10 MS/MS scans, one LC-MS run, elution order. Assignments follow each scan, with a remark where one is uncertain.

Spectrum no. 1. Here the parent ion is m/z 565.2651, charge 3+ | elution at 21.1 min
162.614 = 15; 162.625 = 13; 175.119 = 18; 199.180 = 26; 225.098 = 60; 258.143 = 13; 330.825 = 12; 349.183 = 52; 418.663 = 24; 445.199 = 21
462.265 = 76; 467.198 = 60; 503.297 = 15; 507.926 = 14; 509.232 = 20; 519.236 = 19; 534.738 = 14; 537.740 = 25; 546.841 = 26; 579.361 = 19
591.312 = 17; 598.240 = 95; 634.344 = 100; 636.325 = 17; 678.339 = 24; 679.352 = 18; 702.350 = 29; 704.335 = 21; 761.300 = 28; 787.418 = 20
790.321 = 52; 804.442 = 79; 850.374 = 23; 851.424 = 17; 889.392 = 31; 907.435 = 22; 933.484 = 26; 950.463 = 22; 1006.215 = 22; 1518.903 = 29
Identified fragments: b2 = 225.098 | b4 = 467.198 | y4 = 503.297 | b5 = 598.240 | y5 = 634.344 | y11++ = 678.339 | b6 = 761.300 | y7-NH3 = 787.418 | y7 = 804.442 | y8 = 933.484
Peptide matches:
1. SHNQMYEGIMNNKK [99%]
Modified residues: none; Intensity explained: 41%

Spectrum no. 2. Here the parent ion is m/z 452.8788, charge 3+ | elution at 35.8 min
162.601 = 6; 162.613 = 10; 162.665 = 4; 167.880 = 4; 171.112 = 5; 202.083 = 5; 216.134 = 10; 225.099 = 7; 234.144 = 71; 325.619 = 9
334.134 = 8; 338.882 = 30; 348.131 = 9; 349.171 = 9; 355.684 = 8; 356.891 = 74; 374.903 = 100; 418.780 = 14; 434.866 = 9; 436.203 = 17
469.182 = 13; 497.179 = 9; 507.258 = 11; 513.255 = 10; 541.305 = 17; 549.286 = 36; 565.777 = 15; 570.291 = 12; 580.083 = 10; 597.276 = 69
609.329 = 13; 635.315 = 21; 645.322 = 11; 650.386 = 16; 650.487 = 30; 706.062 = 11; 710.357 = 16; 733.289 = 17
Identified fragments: y2-H2O = 216.134 | y2 = 234.144 | b5++ = 348.131 | y3 = 349.171 | b6-H3PO4++ = 355.684 | y4 = 436.203 | b9-H3PO4++ = 513.255 | y5 = 549.286 | y10-H3PO4++ = 565.777 | b5-H3PO4 = 597.276 | b6-H3PO4 = 710.357
Peptide matches:
1. KS[+79.9663]FDHLISDSK [95%]
Modified residues: phosphorylation on S2; Intensity explained: 36%

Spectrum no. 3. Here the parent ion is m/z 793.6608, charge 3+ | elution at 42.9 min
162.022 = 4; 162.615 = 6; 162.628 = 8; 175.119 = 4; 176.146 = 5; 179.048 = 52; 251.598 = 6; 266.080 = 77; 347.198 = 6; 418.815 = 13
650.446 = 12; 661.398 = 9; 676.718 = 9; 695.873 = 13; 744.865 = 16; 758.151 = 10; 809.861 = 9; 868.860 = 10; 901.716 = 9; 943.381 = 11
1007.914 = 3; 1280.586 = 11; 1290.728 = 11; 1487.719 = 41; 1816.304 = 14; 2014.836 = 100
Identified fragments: y1 = 179.048 | y2 = 266.080 | b17-H2O++ = 868.860 | b19++ = 1007.914 | b19 = 2014.836
Peptide matches:
1. AC[+57.0215]THSDSTEGVGQVSHTMEVSC[+57.0215] [60%]

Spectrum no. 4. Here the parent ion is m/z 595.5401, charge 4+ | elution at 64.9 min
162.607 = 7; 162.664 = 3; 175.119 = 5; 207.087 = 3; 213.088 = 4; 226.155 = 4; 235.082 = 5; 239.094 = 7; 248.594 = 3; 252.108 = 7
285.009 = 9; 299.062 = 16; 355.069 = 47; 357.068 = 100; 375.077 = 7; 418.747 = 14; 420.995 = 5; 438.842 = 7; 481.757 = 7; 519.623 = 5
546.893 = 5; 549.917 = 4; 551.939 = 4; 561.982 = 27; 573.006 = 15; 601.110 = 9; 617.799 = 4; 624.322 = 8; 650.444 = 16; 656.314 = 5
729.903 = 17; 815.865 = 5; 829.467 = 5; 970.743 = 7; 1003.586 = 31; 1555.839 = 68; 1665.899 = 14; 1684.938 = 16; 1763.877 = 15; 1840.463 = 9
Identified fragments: none made
Peptide matches: unidentified

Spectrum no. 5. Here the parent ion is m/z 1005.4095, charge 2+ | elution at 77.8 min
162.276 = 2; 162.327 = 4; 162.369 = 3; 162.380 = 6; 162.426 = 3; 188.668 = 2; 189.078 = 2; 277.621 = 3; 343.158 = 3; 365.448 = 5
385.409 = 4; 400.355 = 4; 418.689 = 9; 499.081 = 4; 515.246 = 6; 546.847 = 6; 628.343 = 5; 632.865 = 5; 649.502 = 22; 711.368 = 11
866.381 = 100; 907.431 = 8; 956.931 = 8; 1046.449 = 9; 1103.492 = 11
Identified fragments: b4 = 343.158 | b6 = 515.246 | b8-H3PO4 = 711.368 | y7 = 866.381 | b11-H3PO4 = 1046.449 | y10-H3PO4 = 1103.492
Peptide matches:
1. TPGSTAIT[+79.9663]PGT[+79.9663]PPSYSC[+57.0215]R [55%]

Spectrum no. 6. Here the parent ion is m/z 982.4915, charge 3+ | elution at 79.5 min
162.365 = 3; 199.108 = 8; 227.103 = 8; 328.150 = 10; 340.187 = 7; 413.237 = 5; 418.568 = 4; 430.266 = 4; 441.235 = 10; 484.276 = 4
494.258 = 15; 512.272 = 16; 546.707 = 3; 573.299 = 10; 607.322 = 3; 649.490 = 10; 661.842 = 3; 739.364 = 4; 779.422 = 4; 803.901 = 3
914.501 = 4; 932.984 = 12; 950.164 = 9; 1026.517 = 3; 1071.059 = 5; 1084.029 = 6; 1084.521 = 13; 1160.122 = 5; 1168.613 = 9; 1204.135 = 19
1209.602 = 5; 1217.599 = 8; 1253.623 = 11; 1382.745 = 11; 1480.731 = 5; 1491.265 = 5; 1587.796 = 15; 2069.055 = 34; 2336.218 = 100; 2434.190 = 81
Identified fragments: b2 = 199.108 | PE internal = 227.103 | b3 = 328.150 | PEL internal = 340.187 | y4-NH3 = 413.237 | y4 = 430.266 | b4 = 441.235 | a5 = 484.276 | b5-H2O = 494.258 | b5 = 512.272 | b8 = 779.422 | y20++ = 1084.029 | y20++ isotope = 1084.521 | y23-H3PO4++ = 1168.613 | y24-H3PO4++ = 1204.135 | b24-H3PO4++ = 1209.602 | y23++ = 1217.599 | y13-H3PO4 = 1382.745 | y13 = 1480.731 | y20-H3PO4 = 2069.055 | y23-H3PO4 = 2336.218 | y23 = 2434.190
Peptide matches:
1. TPELAPVAPSATDSKPVSEFRPAS[+79.9663]PVSK [70%]
2. TPELAPVAPSATDSKPVS[+79.9663]EFRPASPVSK [20%]
Source protein: Eukaryotic translation initiation factor 4 gamma 1-like isoform X1 (LOC113115422, A0A6P6QZJ3)

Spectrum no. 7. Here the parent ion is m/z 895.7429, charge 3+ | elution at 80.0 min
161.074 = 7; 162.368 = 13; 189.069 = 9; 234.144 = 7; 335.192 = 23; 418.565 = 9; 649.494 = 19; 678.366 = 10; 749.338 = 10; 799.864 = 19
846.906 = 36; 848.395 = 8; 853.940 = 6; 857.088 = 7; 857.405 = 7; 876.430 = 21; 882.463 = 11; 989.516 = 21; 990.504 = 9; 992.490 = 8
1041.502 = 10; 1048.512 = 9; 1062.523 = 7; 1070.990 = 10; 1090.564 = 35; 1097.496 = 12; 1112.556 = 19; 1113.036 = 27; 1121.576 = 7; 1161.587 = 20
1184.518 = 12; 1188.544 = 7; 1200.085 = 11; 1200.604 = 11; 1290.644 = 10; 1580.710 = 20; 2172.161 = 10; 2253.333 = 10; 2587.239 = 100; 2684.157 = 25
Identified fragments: none made
Peptide matches: none found

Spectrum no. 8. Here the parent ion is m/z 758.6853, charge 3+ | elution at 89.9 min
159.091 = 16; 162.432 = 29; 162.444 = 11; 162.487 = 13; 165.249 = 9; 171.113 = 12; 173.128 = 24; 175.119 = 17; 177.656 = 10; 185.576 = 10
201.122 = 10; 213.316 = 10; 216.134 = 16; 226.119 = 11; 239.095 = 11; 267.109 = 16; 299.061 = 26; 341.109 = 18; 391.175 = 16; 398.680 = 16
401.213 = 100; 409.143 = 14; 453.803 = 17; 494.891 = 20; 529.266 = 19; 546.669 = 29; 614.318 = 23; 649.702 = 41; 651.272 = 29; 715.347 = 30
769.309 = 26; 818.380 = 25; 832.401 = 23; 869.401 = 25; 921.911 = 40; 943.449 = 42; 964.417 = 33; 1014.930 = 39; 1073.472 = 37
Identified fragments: immonium W = 159.091 | y1 = 175.119 | y3 = 401.213 | y4 = 529.266 | b6-H2O = 651.272 | y5 = 715.347 | b8 = 869.401 | y7 = 943.449
Peptide matches:
1. DVHESTVTVSFENNWQPER [90%]
Modified residues: none; Intensity explained: 30%

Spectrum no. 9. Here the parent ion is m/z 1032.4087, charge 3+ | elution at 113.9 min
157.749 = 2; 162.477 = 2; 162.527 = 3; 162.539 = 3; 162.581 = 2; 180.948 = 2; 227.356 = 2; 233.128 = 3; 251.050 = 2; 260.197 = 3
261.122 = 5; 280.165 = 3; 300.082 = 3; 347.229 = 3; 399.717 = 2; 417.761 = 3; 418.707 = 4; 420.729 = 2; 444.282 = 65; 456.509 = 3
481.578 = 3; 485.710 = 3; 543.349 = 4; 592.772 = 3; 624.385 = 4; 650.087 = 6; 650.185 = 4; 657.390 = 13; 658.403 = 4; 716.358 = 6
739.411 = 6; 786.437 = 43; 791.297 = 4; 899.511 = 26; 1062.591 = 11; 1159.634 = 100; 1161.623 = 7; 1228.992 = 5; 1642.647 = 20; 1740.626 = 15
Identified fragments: none made
Peptide matches: no reliable match

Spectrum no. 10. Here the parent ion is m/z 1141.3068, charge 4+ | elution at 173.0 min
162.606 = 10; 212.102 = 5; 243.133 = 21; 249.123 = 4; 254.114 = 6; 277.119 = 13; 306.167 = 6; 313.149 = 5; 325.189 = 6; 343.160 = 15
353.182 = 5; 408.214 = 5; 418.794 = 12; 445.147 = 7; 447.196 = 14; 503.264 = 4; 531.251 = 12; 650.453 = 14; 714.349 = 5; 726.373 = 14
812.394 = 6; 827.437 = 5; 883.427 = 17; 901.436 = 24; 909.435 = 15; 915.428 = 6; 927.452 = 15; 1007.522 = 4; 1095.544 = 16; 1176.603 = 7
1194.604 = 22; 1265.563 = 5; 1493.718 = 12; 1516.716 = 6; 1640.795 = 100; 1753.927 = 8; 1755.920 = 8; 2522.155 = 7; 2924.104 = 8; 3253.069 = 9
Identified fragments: none made
Peptide matches: unidentified

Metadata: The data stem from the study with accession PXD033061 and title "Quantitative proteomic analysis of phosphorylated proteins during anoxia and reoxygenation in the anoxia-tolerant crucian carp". Sample origin: Carassius carassius. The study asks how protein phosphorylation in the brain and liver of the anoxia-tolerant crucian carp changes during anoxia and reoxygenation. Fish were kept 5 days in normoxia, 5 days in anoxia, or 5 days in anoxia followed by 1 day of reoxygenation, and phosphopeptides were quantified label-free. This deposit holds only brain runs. Sample details: material: brain; extract: phosphopeptides (TiO2 enrichment). Digestion protease: trypsin. Instrument of acquisition: Q Exactive.